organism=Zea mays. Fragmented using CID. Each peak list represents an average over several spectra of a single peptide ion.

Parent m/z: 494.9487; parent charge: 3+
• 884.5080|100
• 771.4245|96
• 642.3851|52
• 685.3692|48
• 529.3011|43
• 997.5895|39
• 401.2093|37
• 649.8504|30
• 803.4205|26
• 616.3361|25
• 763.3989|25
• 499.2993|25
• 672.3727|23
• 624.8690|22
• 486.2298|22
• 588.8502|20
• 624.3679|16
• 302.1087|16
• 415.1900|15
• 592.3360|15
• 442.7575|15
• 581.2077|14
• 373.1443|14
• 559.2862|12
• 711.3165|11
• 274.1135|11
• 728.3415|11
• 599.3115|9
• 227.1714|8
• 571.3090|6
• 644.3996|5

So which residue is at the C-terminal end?
R (arginine).

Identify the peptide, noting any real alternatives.
LADWLLEIKPER
Probability correct: 0.99

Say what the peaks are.
y3 = 401.21, y4 = 529.30, y5 = 642.39, y6 = 771.42, y7 = 884.51, y7 2+ = 442.76, y8 = 997.59, y8 2+ = 499.30, y9 2+ = 592.34, y10 2+ = 649.85, y11 2+ = 685.37, b4 = 486.23, b5 = 599.31, a5 = 571.31, int(LL) = 227.17, int(DW-CO) = 274.11, int(DW) = 302.11, int(ADW) = 373.14, int(DWL) = 415.19

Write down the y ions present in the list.
y3, y4, y5, y6, y7, y8, y9, y10 and y11.